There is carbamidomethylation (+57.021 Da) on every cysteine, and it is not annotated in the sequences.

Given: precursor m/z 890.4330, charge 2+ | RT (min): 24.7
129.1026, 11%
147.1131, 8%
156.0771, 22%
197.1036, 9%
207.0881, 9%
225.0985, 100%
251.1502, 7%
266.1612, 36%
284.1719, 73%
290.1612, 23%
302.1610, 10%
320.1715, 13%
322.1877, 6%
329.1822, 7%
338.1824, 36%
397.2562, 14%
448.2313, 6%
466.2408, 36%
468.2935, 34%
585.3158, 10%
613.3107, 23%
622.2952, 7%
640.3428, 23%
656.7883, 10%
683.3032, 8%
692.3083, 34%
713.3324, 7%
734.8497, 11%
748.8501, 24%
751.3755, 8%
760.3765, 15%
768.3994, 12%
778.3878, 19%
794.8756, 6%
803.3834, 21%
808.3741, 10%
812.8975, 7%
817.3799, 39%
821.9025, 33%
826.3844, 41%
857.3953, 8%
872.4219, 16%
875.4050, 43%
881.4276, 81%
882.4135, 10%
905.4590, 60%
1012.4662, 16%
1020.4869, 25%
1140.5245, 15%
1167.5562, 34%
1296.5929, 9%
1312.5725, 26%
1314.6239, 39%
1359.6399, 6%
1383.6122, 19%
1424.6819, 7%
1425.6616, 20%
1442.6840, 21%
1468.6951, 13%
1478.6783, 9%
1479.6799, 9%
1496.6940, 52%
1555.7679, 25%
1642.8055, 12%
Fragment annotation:
y1 +K 147.1131
y2 +H 284.1719
y3 +L 397.2562
y4 +A 468.2935
y6 +GD 640.3428
y7 +Q 768.3994
y8 +H 905.4590
y9 +D 1020.4869
y10 +F 1167.5562
y11 +F 1314.6239
y12 +Q 1442.6840
y13 +I 1555.7679
y13 2+ 778.3878
y14 +S 1642.8055
y14 2+ 821.9025
b2 +HS 225.0985
b3 +I 338.1824
b4 +Q 466.2408
b5 +F 613.3107
b6 +F 760.3765
b7 +D 875.4050
b8 +H 1012.4662
b9 +Q 1140.5245
b11 +GD 1312.5725
b11 2+ 656.7883
b12 +A 1383.6122
b12 2+ 692.3083
b13 +L 1496.6940
b13 2+ 748.8501
b14 2+ +H 817.3799
y1-H2O 129.1026
y2-H2O 266.1612
y7-NH3 751.3755
y12-H2O 1424.6819
y12-NH3 1425.6616
y12-NH3 2+ 713.3324
y14-H2O 2+ 812.8975
b2-H2O 207.0881
b3-H2O 320.1715
b4-H2O 448.2313
b7-H2O 857.3953
b12-H2O 2+ 683.3032
b13-H2O 1478.6783
b13-NH3 1479.6799
b14-H2O 2+ 808.3741
a2 197.1036
a5 585.3158
a13 1468.6951
p-H2O 2+ 881.4276
LH internal 251.1502
ALH internal 322.1877
SIQ internal 329.1822
Proposed sequence: HSIQFFDHQGDALHK
Probability: 99%
Also possible: n/a
PTMs: none
Chemical formula: C80H114N24O23
Theoretical neutral mass: 1778.8489 Da
Order not fixed by the main ion series: G10-D11

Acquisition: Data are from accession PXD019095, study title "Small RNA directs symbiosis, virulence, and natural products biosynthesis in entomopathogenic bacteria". The sample was obtained from Photorhabdus laumondii. Protease for the digest: trypsin. Acquired on Q Exactive.